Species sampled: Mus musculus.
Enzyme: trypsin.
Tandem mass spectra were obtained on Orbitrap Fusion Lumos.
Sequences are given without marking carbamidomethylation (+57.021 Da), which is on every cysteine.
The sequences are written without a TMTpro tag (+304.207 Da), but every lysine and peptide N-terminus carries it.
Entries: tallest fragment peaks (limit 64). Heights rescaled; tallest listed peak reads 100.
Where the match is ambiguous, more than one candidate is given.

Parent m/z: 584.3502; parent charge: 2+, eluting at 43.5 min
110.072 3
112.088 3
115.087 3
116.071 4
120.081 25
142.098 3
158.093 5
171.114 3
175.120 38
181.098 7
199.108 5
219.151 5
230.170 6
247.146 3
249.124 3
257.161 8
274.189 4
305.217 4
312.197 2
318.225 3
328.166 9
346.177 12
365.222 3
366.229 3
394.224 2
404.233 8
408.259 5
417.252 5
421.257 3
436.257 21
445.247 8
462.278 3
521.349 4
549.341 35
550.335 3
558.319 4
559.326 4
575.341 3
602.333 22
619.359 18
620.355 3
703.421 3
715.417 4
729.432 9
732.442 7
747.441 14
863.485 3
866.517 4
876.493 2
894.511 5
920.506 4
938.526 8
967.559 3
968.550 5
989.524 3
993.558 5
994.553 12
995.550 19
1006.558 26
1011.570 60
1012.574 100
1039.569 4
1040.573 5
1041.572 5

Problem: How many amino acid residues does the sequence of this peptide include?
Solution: The peptide has 7 residues.

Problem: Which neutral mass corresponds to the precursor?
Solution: That works out to 1166.686 Da: (m/z − 1.00728) × 2.

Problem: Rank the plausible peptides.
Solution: MLPTFVR [firm, 98%]

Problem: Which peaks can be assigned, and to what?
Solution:
* 112.088 = imm. R-NH3
* 120.081 = imm. F
* 158.093 = y1-NH3
* 175.120 = y1
* 257.161 = y2-NH3
* 274.189 = y2
* 305.217 = cleaved tag
* 328.166 = int(PTF-H2O)
* 346.177 = int(PTF)
* 404.233 = y3-NH3
* 408.259 = a1
* 421.257 = y3
* 436.257 = b1
* 445.247 = int(PTFV)
* 521.349 = a2
* 549.341 = b2
* 575.341 = parent-H2O 2+
* 602.333 = y5-NH3
* 619.359 = y5
* 715.417 = y6-NH3
* 729.432 = b4-H2O
* 732.442 = y6
* 747.441 = b4
* 866.517 = a5
* 876.493 = b5-H2O
* 894.511 = b5

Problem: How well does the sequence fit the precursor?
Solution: Error in ppm: +4.5 (calculated m/z 584.3476).